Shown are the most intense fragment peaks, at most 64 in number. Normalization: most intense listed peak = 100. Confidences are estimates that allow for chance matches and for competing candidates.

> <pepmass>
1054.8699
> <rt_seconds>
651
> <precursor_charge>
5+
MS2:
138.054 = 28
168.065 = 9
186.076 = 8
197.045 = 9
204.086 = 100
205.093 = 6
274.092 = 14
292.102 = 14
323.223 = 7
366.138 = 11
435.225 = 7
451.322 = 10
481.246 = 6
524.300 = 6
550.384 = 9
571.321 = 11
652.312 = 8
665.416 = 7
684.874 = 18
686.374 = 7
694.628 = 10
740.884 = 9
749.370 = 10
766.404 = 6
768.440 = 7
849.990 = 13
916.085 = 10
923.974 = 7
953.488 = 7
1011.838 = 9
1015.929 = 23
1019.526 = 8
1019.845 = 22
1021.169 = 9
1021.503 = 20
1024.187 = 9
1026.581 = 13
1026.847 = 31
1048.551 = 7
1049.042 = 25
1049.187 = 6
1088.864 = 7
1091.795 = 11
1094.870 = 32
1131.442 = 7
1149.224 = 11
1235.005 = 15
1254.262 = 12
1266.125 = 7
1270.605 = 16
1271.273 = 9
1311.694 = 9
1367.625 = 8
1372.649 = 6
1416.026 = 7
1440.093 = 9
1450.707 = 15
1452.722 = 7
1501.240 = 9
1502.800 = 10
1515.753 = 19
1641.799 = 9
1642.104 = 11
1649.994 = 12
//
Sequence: none found

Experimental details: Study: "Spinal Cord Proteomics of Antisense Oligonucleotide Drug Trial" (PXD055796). Organism: Homo sapiens. Peptides were produced with trypsin as the protease. How were the spectra acquired? On Orbitrap Astral, using HCD.